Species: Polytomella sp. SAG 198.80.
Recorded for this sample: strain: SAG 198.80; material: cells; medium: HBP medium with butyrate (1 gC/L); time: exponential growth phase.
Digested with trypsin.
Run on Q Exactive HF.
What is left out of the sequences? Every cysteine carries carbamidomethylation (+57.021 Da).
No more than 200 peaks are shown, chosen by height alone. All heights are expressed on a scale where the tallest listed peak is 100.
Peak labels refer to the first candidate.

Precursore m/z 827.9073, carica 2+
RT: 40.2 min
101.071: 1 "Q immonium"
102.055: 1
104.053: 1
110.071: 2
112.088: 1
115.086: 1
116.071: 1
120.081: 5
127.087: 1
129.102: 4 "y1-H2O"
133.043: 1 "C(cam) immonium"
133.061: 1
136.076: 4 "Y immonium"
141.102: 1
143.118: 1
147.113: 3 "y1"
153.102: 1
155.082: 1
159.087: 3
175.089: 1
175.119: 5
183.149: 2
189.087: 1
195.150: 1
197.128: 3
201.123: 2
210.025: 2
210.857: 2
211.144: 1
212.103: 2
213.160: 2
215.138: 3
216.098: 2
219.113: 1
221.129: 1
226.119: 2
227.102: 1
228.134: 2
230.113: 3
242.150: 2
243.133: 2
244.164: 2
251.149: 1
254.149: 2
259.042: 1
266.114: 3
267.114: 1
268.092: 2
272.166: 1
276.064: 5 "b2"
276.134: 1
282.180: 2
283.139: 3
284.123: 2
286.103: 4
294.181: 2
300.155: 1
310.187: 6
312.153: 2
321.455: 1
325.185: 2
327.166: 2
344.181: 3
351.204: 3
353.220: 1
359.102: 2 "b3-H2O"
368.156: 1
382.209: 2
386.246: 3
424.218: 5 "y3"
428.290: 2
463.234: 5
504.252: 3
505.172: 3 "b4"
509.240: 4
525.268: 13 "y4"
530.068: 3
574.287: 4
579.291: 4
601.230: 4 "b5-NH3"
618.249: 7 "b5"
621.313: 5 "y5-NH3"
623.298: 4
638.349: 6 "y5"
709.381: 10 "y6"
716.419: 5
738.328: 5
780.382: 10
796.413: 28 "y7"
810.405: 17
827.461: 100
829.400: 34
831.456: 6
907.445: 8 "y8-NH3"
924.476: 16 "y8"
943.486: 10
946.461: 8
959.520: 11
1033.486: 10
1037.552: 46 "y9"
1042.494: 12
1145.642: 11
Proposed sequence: DCTQLLQSALTNYK, probability 99%
Intensity explained: 31% | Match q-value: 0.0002 | Order not fixed by the main ion series: D1-C2, T3-Q4, N12-Y13